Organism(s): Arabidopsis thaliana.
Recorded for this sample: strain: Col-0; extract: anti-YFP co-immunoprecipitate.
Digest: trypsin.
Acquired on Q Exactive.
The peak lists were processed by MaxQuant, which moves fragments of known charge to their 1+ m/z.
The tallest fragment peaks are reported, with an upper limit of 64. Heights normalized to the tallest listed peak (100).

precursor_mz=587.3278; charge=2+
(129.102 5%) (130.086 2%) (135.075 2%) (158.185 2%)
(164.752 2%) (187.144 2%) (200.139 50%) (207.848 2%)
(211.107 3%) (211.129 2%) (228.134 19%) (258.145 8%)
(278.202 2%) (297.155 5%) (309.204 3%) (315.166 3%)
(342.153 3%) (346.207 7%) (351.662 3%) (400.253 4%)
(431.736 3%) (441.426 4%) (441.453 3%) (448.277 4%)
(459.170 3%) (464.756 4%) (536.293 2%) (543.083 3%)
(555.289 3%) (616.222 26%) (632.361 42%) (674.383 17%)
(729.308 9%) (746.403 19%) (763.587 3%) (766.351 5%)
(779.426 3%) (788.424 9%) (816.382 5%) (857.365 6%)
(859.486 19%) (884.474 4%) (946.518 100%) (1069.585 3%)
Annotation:
448.277 → y4
632.361 → y6
746.403 → y7
859.486 → y8
946.518 → y9
228.134 → b2
315.166 → b3
129.102 → y1-H2O
130.086 → y1-NH3
464.756 → y9-H2O++
211.107 → b2-NH3
297.155 → b3-H2O
200.139 → a2
Candidate: NLSLNPSSTLK
P(correct): 0.99
Mods: none
Molecular formula: C50H88N14O18
Mass error: +0.8 ppm
Matched intensity: 64%
Bond coverage: 5 of 10